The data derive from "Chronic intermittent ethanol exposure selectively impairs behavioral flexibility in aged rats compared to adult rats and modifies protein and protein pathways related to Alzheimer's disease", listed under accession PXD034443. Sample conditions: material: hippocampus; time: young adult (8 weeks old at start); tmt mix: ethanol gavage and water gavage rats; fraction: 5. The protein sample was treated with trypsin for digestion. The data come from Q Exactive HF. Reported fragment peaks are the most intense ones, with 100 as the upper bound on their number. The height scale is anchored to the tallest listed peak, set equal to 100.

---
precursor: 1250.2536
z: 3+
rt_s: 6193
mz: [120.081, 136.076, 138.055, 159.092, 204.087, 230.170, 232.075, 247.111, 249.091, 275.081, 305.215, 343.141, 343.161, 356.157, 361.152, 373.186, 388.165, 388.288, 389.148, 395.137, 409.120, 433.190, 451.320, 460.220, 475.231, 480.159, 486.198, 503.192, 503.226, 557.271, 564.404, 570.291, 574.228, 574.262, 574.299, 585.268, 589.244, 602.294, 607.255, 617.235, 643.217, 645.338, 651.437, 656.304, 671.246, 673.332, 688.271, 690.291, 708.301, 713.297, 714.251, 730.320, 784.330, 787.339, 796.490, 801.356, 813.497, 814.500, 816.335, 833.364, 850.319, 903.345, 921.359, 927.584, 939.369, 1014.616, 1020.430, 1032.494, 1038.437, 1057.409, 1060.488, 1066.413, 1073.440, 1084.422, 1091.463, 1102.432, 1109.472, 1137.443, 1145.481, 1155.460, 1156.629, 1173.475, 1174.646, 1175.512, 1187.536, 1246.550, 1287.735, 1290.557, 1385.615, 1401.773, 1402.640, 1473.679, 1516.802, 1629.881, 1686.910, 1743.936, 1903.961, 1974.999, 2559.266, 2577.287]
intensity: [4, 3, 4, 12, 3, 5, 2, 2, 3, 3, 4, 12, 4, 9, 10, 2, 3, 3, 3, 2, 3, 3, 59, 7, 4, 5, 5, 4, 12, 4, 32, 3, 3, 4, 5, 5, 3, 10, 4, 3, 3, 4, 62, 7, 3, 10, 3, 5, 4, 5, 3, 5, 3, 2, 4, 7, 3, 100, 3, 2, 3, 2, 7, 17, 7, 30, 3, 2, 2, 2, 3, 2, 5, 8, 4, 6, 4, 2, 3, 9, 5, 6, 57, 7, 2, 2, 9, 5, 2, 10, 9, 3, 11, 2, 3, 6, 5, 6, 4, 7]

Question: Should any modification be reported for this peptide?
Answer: Yes, record oxidation on M5, carbamidomethylation on C7, carbamidomethylation on C18, carbamidomethylation on C25 and a TMTpro tag on K31.

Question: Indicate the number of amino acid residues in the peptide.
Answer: The peptide is 31 residues long.

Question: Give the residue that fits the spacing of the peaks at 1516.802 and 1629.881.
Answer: gap=113.079; residue=leucine or isoleucine (L/I); residue mass=113.084

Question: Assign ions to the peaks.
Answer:
m/z 451.32: y1 +K(+304.21)
m/z 564.40: y2 +L
m/z 651.44: y3 +S
m/z 814.50: y4 +Y
m/z 927.58: y5 +I
m/z 1014.62: y6 +S
m/z 1174.65: y7 +C(+57.02)
m/z 1287.74: y8 +I
m/z 1401.77: y9 +N
m/z 1516.80: y10 +D
m/z 1629.88: y11 +L
m/z 1686.91: y12 +G
m/z 1743.94: y13 +G
m/z 1903.96: y14 +C(+57.02)
m/z 1975.00: y15 +A
m/z 361.15: b3 +SSW
m/z 460.22: b4 +V
m/z 607.26: b5 +M(+15.99)
m/z 708.30: b6 +T
m/z 939.37: b8 +C(+57.02)A
m/z 1102.43: b9 +Y
m/z 1173.48: b10 +A
m/z 796.49: y4-H2O
m/z 1156.63: y7-H2O
m/z 2559.27: y21-NH3
m/z 343.14: b3-H2O
m/z 589.24: b5-H2O
m/z 690.29: b6-H2O
m/z 850.32: b7-H2O
m/z 921.36: b8-H2O
m/z 1038.44: b9-CH4SO
m/z 1084.42: b9-H2O
m/z 1109.47: b10-CH4SO
m/z 1155.46: b10-H2O
m/z 1145.48: a10
m/z 232.08: internal C(+57.02)A
m/z 247.11: internal VM(+15.99)
m/z 249.09: internal M(+15.99)T
m/z 275.08: internal C(+57.02)GG
m/z 343.16: internal LDN
m/z 356.16: internal PSGN
m/z 373.19: internal SWV
m/z 388.17: internal NIC(+57.02)
m/z 395.14: internal C(+57.02)AY
m/z 409.12: internal M(+15.99)TC(+57.02)
m/z 433.19: internal WVM(+15.99)
m/z 480.16: internal M(+15.99)TC(+57.02)A
m/z 503.19: internal DNIC(+57.02)
m/z 503.23: internal PSGNF
m/z 602.29: internal PSGNFV
m/z 120.08: Imm-F
m/z 136.08: Imm-Y
m/z 159.09: Imm-W
m/z 305.22: intact tag

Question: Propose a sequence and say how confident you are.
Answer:
#1 SSWVM(+15.99)TC(+57.02)AYAPSGNFVAC(+57.02)GGLDNIC(+57.02)SIYSLK(+304.21) (prob. 99%)

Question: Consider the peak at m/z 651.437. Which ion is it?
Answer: m/z 651.437 is identified as y3, representing the last 3 residues (SLK), charge 1+.